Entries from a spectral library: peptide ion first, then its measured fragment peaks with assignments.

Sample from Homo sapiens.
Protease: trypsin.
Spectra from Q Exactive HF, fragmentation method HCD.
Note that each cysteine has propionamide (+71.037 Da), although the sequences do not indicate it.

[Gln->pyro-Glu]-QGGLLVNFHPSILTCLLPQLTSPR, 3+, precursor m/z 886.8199
226.119	5	int. PQ
248.107	1	?
255.145	1	y2-NH3
260.143	2	int. CL-CO
266.151	1	?
272.173	4	y2
284.161	2	?
288.137	1	int. CL
303.411	1	?
311.172	11	a4
339.166	14	b4
339.205	2	int. LPQ
359.204	5	y3
389.186	1	int. LTC
391.215	2	y7-NH3²⁺
399.180	2	int. NFH
399.727	13	y7²⁺
401.221	1	int. CLL
422.238	1	?
424.255	5	a5
440.251	1	int. PQLT
452.251	17	b5
456.267	2	y8²⁺
460.254	5	y4
498.244	1	int. VNFH
523.327	1	a6
551.317	8	b6
573.336	8	y5
665.360	1	b7
696.346	1	?
701.392	4	y6
756.404	2	?
763.408	1	?
780.430	2	y7-H2O
781.421	3	y7-NH3
795.418	2	?
798.446	100	y7
809.433	2	?
812.422	3	b8
813.441	2	?
892.471	2	?
908.505	2	?
910.479	2	?
911.532	17	y8
921.493	2	a9
949.492	8	b9
961.488	4	?
979.511	1	?
991.537	2	?
1024.613	8	y9
1054.573	1	y18²⁺
1055.073	2	y18²⁺ 13C
1056.535	1	?
1060.561	3	?
1092.584	1	?
1104.105	2	y19²⁺
1104.603	3	y19²⁺ 13C
1133.580	2	b11
1191.654	1	?
1198.663	5	y10
1218.670	1	a12
1219.656	1	?
1228.653	1	b12-H2O
1246.655	10	b12
1296.667	1	?
1299.705	4	y11
1310.691	1	?
1311.718	1	?
1359.744	8	b13
1412.802	1	y12
1442.782	7	b14-H2O
1460.784	4	b14
1511.799	1	?
1529.821	9	?
1616.831	1	b15-H2O
1617.859	1	?
1634.841	4	b15
1642.903	1	?
1709.964	5	y15
1719.956	1	?
1747.929	5	b16
1834.023	1	?
1861.033	6	b17
1862.011	7	?
1862.985	3	?
Conf.: 99%

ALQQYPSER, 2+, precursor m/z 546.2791
81.750	4	?
84.045	28	imm. E-H2O
84.081	59	?
86.097	59	imm. L/I
101.071	54	imm. Q
101.108	7	?
102.055	19	imm. E
110.071	14	?
116.071	8	?
120.081	7	?
129.066	5	?
129.102	100	?
130.086	10	?
133.116	4	?
136.065	5	?
136.075	29	imm. Y
141.102	5	?
146.092	8	?
147.113	21	?
153.827	5	?
157.133	54	a2
167.190	5	?
175.119	34	y1
185.129	24	b2
195.113	7	?
205.460	20	?
215.138	10	?
218.150	7	?
222.123	5	?
222.802	5	?
226.156	9	?
227.102	5	?
240.099	14	?
240.133	29	?
242.150	8	int. LQ
244.165	43	?
244.628	8	y4²⁺
257.124	13	int. QQ
258.141	8	?
303.406	8	?
313.186	14	b3
315.201	8	?
328.225	6	?
345.215	6	?
351.165	7	?
359.243	10	?
369.179	9	?
391.191	7	y3
403.161	5	?
436.699	8	?
445.212	47	y7-H2O²⁺
473.269	5	?
488.247	82	y4
514.290	6	?
529.287	15	?
536.773	14	?
542.035	9	?
542.292	8	?
587.318	8	?
602.642	6	?
608.308	9	?
611.644	5	?
617.655	6	?
620.430	5	?
626.315	8	?
651.309	61	y5
657.374	8	?
716.365	7	?
761.358	7	y6-H2O
762.339	8	y6-NH3
779.367	59	y6
829.428	8	?
890.401	23	y7-NH3
907.424	42	y7
Conf.: 99%

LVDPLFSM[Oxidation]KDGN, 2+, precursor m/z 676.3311
101.071	10	?
104.053	4	imm. M
110.072	10	?
120.081	16	imm. F
129.102	20	?
130.086	4	?
133.061	8	y1
136.076	7	?
147.113	8	?
157.134	7	?
159.091	5	?
175.119	10	?
183.150	39	?
185.093	10	?
185.130	5	?
185.165	100	a2
199.181	25	?
200.103	5	?
211.144	23	?
213.087	11	?
213.160	44	b2
215.102	4	?
215.139	5	?
227.175	13	?
233.164	6	?
244.165	6	?
272.123	4	?
282.179	4	?
287.138	6	?
308.163	5	?
326.172	25	int. DPL
328.187	30	b3
329.144	4	?
340.147	4	?
357.249	4	?
425.236	5	b4
433.203	17	y4
445.247	6	int. PLFS
473.238	6	int. DPLF
478.205	5	?
480.740	6	y9-CH4SO²⁺
504.228	9	y9-NH3²⁺
512.744	30	y9²⁺
516.241	5	y5-CH4SO
525.265	5	?
528.282	5	?
535.213	5	?
537.283	4	?
547.284	4	?
561.260	4	y10-H2O²⁺
570.253	4	y10²⁺
580.238	15	y5
580.782	7	?
589.792	23	?
602.796	12	?
603.279	15	?
611.804	33	?
625.270	5	?
631.821	12	?
635.270	5	?
644.833	17	?
648.349	4	?
649.269	4	y6-H2O
650.241	9	y6-NH3
653.837	37	?
666.845	9	?
667.263	42	y6
670.360	4	?
680.351	5	?
685.390	4	b6
720.370	5	int. PLFSM[Oxidation]K
732.395	22	?
750.344	18	y7-CH4SO
797.313	11	y7-NH3
814.337	53	y7
828.488	12	?
829.396	5	?
835.395	8	?
847.427	5	?
863.424	6	y8-CH4SO
892.444	6	?
900.443	8	?
909.427	5	y8-H2O
910.446	6	?
927.427	14	y8
943.448	9	?
960.486	37	?
967.481	10	?
1007.450	13	y9-NH3
1024.479	46	y9
1025.500	18	?
1054.506	8	?
1055.528	7	?
1058.484	6	?
1071.579	9	?
1075.507	11	y10-CH4SO
1122.502	5	?
1139.503	22	y10
1142.616	15	?
1167.605	6	?
Conf.: 99%

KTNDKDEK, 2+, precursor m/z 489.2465
69.281	2	?
72.481	2	?
73.047	10	?
84.081	38	imm. K-NH3
91.058	26	?
101.108	5	a1
129.102	39	y1-H2O
130.087	3	y1-NH3
147.113	9	y1
149.045	7	?
163.522	2	?
167.056	8	?
175.119	6	?
195.853	2	?
205.469	6	?
212.064	3	?
234.145	3	?
240.135	3	?
244.002	3	?
246.157	3	?
255.746	2	?
258.146	14	y2-H2O
275.207	5	?
276.156	12	y2
303.178	3	?
303.392	3	?
333.189	16	?
343.210	3	?
359.080	2	?
376.886	3	?
394.895	2	?
400.985	29	?
416.195	3	b7²⁺
418.995	100	?
429.258	2	?
445.254	2	?
447.272	2	?
459.222	4	b4
470.875	4	?
471.281	6	?
471.730	3	?
472.262	7	?
472.872	3	?
480.242	8	prec-H2O²⁺
480.736	12	prec-NH3²⁺
490.886	2	?
519.273	3	y4
634.300	2	y5
644.732	2	?
684.326	5	b6-H2O
702.340	7	b6
748.347	5	y6
749.336	2	?
831.381	6	b7
832.370	3	y7-NH3
849.395	14	y7
1014.838	2	?
Conf.: 99%